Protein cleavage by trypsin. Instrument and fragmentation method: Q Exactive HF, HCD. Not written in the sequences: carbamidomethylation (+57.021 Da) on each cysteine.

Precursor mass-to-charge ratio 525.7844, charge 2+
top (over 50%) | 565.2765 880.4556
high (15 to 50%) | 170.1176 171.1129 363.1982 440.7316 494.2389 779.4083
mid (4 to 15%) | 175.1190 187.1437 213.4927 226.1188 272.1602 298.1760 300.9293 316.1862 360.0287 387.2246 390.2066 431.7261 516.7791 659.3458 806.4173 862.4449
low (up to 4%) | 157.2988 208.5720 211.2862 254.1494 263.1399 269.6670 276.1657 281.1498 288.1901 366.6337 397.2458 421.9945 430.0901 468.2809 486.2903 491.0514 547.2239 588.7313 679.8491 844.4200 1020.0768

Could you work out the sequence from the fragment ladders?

Precursor m/z = 525.7844, charge = 2+, neutral mass = 1049.554 Da.

Reading the y ions from the C-terminus, with water plus a proton (19.018) as the start:
y1 175.1190: +156.1012 = R
y2 276.1657: +101.0467 = T
y3 363.1982: +87.0325 = S
y4 494.2389: +131.0407 = M
y5 565.2765: +71.0376 = A
y? 779.4083: +214.1318 = a gap (could be L/I + T, in either order)
y? 880.4556: +101.0473 = T
Last y -> MH+ (whole peptide): 170.11 = a gap (could be A + V, or G + L/I, in either order)

b series, read from the N-terminus, beginning at a proton (1.007):
b2 171.1129: +170.1056 = a gap (could be A + V, or G + L/I, in either order)
b3 272.1602: +101.0473 = T
b? 486.2903: +214.1301 = a gap (could be L/I + T, in either order)

Result: <170.1056>T<214.1301>AMSTR, incomplete where a mass is shown.

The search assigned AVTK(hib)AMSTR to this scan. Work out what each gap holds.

AV accounts for the 170.1056 gap (calc. 170.106).
K(hib) accounts for the 214.1301 gap (calc. 214.132).
Total: 1049.554 Da calculated, 1049.554 Da from the precursor.

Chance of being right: 90%
Assignments:
y1: 175.1190
y2: 276.1657
y3: 363.1982
y4: 494.2389
y5: 565.2765
y6: 779.4083
y6²⁺: 390.2066
y7: 880.4556
y7²⁺: 440.7316
b2: 171.1129
b3: 272.1602
b4: 486.2903
y7-H2O: 862.4449
y7-H2O²⁺: 431.7261
b3-H2O: 254.1494
b4-H2O: 468.2809
prec-H2O²⁺: 516.7791
internal TK(hib)-CO: 288.1901
internal TK(hib)-H2O: 298.1760
internal TK(hib): 316.1862
internal TK(hib)A: 387.2246